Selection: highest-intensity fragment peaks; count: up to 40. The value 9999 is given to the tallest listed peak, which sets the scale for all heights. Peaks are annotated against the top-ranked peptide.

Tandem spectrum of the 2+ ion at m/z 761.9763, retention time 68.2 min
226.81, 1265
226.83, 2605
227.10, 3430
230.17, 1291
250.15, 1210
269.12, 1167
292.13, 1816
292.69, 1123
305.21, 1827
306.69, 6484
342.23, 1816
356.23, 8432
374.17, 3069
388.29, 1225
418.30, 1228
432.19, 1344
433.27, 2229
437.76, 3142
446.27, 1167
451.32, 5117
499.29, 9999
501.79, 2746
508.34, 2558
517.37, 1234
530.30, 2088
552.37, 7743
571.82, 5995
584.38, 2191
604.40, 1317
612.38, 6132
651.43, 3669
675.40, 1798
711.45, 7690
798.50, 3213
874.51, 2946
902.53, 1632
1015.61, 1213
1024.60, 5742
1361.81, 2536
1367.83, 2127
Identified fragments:
305.21 tag ion
433.27 b1
451.32 y1
508.34 y2
604.40 y3-NH3
675.40 b3
902.53 b6
1015.61 b7
Ranking:
1. (tmtpro)-QELGGLLGK(tmtpro) - 35%
2. (tmtpro)-QIELNIGK(tmtpro) - 35%
The fragments do not clearly separate these candidates.
Neutral mass: 1521.938 Da
Likely also present: (tmtpro)-GHIVYQGTVPEFVTK(tmtpro), charge 3, m/z 761.77; its peaks: b2 499.29, y2 552.37, b3 612.38, y3 651.43, b4 711.45, y4 798.50, b5 874.51, y6 1024.60

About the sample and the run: Digestion of the proteins employed trypsin. The instrument in this experiment was Orbitrap Fusion Lumos.